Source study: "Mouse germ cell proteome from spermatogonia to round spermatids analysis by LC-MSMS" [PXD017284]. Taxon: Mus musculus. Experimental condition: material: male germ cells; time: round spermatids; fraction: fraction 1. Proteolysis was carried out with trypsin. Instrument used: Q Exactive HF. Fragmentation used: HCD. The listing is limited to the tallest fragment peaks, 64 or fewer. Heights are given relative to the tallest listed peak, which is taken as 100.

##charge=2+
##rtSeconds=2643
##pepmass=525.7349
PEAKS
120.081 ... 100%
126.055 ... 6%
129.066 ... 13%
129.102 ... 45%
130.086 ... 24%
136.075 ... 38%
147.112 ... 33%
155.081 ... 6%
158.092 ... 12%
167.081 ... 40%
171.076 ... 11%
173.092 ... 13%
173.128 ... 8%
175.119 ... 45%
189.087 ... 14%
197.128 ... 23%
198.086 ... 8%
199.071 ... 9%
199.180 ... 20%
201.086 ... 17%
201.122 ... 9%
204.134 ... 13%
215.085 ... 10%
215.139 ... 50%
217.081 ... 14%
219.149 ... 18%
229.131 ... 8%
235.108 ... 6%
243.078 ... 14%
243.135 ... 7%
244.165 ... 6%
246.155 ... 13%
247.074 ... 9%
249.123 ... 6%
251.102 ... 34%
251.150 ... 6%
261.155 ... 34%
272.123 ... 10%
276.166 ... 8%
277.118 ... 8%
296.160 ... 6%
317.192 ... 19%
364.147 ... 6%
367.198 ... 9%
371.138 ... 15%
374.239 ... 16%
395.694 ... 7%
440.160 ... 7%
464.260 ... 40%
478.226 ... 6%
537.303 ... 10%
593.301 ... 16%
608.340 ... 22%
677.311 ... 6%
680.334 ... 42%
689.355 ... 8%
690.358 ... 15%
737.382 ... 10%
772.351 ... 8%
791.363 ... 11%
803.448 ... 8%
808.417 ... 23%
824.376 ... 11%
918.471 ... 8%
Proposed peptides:
1) [-17.0265]-QMQSEFAAR [confident]
Chemical formula: C44H67N13O15S
Calculated mass: 1049.4600 Da
Protein: Golgin subfamily A member 5 (Golga5, Q9QYE6)
Protein positions: 368-376
Protein's organism: Mus musculus
Neutral mass: 1049.455 Da
Fragment matches: 120.08 -> Imm-F; 175.12 -> y1; 680.33 -> y6; 464.26 -> y4; 317.19 -> y3; 593.30 -> y5; 371.14 -> b3; 243.08 -> b2; 246.16 -> y2; 158.09 -> y1-NH3; 791.36 -> y7-NH3; 215.09 -> a2; 229.13 -> y2-NH3; 440.16 -> b4-H2O; 395.69 -> y7-H2O^2+; 364.15 -> SEF internal
Likely interfering peptide: EIAEAYLGGK (2+, m/z 525.77): 147.11 -> y1; 204.13 -> y2; 243.14 -> b2; 261.16 -> y3; 374.24 -> y4; 537.30 -> y5; 608.34 -> y6; 677.31 -> b6; 737.38 -> y7; 808.42 -> y8